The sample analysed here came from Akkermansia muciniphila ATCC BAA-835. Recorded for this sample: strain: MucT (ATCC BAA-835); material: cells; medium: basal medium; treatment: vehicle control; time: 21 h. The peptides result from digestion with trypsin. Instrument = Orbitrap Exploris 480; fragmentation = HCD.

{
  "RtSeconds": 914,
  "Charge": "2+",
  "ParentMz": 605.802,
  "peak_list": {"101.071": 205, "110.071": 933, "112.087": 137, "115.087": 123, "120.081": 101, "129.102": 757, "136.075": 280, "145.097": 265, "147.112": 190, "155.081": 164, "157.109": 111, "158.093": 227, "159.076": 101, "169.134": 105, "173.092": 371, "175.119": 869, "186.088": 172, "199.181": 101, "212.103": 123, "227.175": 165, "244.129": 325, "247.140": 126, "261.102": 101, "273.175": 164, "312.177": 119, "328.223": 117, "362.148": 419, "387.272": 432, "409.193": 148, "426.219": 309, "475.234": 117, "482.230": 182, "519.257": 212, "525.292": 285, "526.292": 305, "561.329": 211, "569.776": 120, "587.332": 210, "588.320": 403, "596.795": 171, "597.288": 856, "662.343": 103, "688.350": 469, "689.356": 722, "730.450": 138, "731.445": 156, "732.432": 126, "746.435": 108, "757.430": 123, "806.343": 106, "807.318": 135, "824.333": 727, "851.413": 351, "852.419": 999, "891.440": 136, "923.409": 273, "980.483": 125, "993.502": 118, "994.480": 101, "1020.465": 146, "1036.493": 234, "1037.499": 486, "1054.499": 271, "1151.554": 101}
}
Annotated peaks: y1 +R 175.119 | y3 +VI 387.272 | y8 891.440 | y9 +Y 1054.499 | b7 824.333 | b8 +V 923.409 | b9 +I 1036.493 | y1-H2O 157.109 | y1-NH3 158.093 | b7-NH3 807.318 | parent-H2O++ 596.795 | parent-NH3++ 597.288 | Imm-R-NH3 112.087 | Imm-Y 136.075
Best match: RYSGNMDVIR (confidence 99%)
Chemical formula: C50H83N17O16S | Theoretical neutral mass: 1209.5924 Da | Share of listed intensity explained: 28% | Protein match: FAD dependent oxidoreductase (Amuc_0786, B2UQ85) | Residues whose order the peaks leave open: S3-D7